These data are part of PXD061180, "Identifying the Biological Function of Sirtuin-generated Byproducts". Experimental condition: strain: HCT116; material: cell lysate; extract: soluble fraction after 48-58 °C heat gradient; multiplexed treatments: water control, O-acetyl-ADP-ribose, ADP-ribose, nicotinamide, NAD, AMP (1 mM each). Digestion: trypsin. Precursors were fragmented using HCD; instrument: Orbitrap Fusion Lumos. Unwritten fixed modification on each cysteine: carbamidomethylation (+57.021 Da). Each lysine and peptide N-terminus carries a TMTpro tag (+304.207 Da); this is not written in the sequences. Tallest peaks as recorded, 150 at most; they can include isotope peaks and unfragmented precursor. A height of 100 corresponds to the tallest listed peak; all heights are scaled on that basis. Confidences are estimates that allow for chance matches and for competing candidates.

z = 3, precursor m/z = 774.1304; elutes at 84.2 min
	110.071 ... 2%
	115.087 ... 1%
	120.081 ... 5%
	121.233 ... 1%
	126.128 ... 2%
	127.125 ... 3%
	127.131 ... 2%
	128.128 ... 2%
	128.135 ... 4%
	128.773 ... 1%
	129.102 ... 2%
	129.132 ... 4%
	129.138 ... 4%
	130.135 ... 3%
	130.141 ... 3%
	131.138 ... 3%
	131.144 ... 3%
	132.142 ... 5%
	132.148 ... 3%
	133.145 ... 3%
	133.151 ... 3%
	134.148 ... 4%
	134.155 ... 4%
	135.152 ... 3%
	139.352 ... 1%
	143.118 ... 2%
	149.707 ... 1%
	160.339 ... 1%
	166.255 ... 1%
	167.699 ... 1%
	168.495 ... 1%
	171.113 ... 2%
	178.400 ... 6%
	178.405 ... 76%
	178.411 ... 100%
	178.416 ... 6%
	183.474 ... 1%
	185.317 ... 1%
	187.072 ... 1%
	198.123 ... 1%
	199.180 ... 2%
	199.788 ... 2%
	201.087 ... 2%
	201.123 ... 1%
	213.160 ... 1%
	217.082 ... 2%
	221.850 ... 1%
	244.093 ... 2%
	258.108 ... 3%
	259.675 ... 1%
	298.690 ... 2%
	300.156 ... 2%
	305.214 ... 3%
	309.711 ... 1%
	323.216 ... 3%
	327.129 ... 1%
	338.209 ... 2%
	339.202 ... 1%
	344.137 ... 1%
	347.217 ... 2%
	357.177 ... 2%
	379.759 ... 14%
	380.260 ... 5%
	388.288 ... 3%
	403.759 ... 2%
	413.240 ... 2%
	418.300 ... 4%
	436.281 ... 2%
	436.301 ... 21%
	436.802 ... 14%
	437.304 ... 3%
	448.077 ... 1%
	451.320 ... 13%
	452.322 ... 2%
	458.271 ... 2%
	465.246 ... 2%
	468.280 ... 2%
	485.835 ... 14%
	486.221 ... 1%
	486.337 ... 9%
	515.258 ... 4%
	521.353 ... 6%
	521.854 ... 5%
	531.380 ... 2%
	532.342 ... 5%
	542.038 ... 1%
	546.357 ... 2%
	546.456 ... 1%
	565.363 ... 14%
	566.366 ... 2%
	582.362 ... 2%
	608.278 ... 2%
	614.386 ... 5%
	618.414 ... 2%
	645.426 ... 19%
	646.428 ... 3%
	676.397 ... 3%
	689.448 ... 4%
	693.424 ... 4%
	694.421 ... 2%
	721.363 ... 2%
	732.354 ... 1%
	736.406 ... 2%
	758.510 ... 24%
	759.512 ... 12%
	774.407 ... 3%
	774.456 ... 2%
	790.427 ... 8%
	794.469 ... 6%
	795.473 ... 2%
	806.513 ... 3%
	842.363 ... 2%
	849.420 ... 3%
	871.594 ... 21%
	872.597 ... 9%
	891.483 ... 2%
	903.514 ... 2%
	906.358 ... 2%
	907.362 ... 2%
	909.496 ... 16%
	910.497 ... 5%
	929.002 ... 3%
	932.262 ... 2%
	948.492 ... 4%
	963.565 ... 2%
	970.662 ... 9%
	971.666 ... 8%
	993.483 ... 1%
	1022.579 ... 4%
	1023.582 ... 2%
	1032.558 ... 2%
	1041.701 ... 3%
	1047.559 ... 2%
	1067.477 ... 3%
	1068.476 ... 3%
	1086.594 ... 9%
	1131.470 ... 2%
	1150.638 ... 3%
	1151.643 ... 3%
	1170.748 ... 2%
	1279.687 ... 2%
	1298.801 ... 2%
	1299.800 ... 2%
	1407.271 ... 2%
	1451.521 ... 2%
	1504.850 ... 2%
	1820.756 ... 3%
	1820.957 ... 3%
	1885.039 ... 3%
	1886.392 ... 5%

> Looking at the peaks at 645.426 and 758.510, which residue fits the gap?
Gap: 113.084 | Match: leucine or isoleucine (L/I) | Residue mass: 113.084

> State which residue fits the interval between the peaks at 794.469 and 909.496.
The spacing comes out at 115.027. That corresponds to aspartate (D), residue mass 115.027.

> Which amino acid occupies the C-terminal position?
Residue: lysine (K).

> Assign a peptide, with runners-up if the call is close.
LNIIIVAEGAIDTQNK, confident

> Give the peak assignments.
m/z 451.320: y1 +K
m/z 565.363: y2 +N
m/z 693.424: y3 +Q
m/z 347.217: y3²⁺
m/z 794.469: y4 +T
m/z 909.496: y5 +D
m/z 1022.579: y6 +I
m/z 1150.638: y8 +GA
m/z 1279.687: y9 +E
m/z 418.300: b1 +L
m/z 532.342: b2 +N
m/z 645.426: b3 +I
m/z 758.510: b4 +I
m/z 871.594: b5 +I
m/z 970.662: b6 +V
m/z 1041.701: b7 +A
m/z 1170.748: b8 +E
m/z 1298.801: b10 +GA
m/z 676.397: y3-NH3
m/z 891.483: y5-H2O
m/z 258.108: int. AEG
m/z 300.156: int. VAE
m/z 357.177: int. VAEG
m/z 413.240: int. IVAE
m/z 305.214: intact tag
m/z 126.128: reporter
m/z 127.125: reporter
m/z 127.131: reporter
m/z 128.128: reporter
m/z 128.135: reporter
m/z 129.132: reporter
m/z 129.138: reporter
m/z 130.135: reporter
m/z 130.141: reporter
m/z 131.138: reporter
m/z 131.144: reporter
m/z 132.142: reporter
m/z 132.148: reporter
m/z 133.145: reporter
m/z 133.151: reporter
m/z 134.148: reporter
m/z 134.155: reporter
m/z 135.152: reporter
m/z 452.322: y1 iso1
m/z 566.366: y2 iso1
m/z 646.428: b3 iso1
m/z 694.421: y3 iso1
m/z 759.512: b4 iso1
m/z 795.473: y4 iso1
m/z 872.597: b5 iso1
m/z 910.497: y5 iso1
m/z 971.666: b6 iso1
m/z 1023.582: y6 iso1
m/z 1151.643: y8 iso1
m/z 1299.800: b10 iso1